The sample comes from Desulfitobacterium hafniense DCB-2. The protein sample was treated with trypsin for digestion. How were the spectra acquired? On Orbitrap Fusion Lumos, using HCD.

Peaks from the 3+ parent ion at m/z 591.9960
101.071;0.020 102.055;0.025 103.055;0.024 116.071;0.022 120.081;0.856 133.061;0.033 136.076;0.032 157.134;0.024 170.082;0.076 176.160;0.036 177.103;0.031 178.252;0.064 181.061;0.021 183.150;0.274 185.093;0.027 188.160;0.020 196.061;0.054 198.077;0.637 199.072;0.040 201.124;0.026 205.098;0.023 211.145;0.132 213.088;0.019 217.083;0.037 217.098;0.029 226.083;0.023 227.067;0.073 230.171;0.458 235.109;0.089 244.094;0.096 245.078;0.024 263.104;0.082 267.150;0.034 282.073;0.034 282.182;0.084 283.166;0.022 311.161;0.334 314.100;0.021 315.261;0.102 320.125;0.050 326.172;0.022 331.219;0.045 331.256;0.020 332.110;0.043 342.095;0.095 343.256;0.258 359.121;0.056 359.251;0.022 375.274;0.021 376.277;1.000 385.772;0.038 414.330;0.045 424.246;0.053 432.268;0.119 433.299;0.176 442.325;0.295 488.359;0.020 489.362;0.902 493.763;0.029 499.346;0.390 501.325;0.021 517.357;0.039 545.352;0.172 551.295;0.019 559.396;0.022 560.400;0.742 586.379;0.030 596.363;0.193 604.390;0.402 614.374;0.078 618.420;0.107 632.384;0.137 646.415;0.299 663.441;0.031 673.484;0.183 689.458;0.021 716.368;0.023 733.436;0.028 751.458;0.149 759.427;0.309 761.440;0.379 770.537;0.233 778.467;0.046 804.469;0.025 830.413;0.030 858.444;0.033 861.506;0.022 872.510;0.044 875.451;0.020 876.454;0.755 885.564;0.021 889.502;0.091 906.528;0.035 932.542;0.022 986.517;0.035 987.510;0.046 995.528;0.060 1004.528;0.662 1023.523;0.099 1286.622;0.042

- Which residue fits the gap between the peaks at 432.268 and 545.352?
  Delta = 113.084; match: leucine or isoleucine (L/I) (residue mass 113.084).

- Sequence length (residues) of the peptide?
  The peptide is 11 residues long.

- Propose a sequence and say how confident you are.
  * [TMT6plex]-TTLSEDFFDLK[TMT6plex]: 99%

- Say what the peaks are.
  Imm-E = 102.06, Imm-F = 120.08, cleaved tag = 230.17, internal-SED-18 = 314.10, b1 = 331.22, internal-SED = 332.11, y1-17 = 359.25, y1 = 376.28, b2 = 432.27, y2 = 489.36, a3 = 517.36, b3 = 545.35, y3-18 = 586.38, y3 = 604.39, b4-18 = 614.37, b4 = 632.38, y4 = 751.46, b6-18 = 858.44, b6 = 876.45, a7 = 995.53, b7 = 1023.52

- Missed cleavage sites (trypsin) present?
  No site was missed.